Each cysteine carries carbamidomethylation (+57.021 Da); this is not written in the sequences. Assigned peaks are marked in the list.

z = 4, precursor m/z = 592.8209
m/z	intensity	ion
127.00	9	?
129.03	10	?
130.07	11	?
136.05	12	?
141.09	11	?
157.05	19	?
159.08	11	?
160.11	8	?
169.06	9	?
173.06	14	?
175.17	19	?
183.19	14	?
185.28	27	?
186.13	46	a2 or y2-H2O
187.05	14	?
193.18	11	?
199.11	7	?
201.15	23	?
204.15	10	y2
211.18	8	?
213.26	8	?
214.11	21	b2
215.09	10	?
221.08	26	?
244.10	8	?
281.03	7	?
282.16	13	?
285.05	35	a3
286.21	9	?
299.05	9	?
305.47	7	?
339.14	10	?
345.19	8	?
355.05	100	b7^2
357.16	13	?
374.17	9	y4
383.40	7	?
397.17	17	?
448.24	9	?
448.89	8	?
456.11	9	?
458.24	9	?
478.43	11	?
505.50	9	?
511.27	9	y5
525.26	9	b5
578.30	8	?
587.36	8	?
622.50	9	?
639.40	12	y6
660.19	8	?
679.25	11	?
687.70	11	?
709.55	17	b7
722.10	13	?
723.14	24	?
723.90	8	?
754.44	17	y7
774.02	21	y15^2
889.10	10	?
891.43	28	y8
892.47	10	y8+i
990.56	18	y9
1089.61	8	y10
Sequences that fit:
#1 NVVDPLALTAGDLVVHDQHGIGK | 99%
Modifications: none
Chemical formula: C104H170N30O33
Error: -0.1 ppm
Matched intensity: 40%
Bonds covered: 12 of 22
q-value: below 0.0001
Protein match: Transcription-repair-coupling factor (mfd, A0R3C5)
Location: 508-530
Observed mass: 2367.254 Da
Residues the ladder does not order: N1-V2, V3-P5, L6-A7, T9-L13, G20-I21, G22-K23

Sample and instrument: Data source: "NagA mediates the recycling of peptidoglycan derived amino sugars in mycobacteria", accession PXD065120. Species: Mycolicibacterium smegmatis. Experimental condition: material: whole cells; medium: Middlebrook 7H9; time: mid-exponential phase (OD600 0.8); genotype: nagA deletion mutant. Protein digestion was performed with trypsin. Data were collected on Orbitrap Fusion. Fragment tolerance: 0.5 m/z.